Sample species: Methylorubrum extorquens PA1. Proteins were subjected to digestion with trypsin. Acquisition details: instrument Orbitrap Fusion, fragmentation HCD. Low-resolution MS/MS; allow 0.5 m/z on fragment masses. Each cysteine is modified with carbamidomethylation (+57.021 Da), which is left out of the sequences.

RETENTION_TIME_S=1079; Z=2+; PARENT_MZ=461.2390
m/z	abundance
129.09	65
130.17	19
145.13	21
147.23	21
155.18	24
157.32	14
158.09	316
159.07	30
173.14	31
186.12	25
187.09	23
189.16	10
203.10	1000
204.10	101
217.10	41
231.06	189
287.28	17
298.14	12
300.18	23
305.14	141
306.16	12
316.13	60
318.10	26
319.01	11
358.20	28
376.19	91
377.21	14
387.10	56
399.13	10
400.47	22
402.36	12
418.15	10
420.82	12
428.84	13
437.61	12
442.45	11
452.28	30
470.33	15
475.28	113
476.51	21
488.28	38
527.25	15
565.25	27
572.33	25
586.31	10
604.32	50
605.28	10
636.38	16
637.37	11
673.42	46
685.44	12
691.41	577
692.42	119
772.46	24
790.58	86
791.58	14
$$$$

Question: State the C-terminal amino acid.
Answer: K, that is, lysine.

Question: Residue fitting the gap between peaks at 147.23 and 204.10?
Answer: The gap amounts to 56.87; the matching residue is glycine (G) at residue mass 57.02.

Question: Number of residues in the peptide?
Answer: Length: 9 residues.

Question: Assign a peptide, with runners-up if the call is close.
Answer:
  MVSEVATGK (confident)

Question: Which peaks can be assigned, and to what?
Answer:
129.09 y1-H2O
147.23 y1
186.12 y2-H2O
203.10 a2
204.10 y2
231.06 b2
300.18 b3-H2O
305.14 y3
318.10 b3
358.20 y4-H2O
376.19 y4
377.21 y4 M+1
452.28 p-H2O 2+
475.28 y5
604.32 y6
605.28 y6 M+1
673.42 y7-H2O
691.41 y7
692.42 y7 M+1
772.46 y8-H2O
790.58 y8
791.58 y8 M+1

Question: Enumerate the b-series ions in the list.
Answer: b2 and b3.

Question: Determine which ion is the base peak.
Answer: At m/z 203.10 the ion is a2, which denotes the first 2 residues (MV), charge 1+, minus CO.

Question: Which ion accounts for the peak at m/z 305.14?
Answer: For m/z 305.14, the assignment is y3: the last 3 residues (TGK), charge 1+.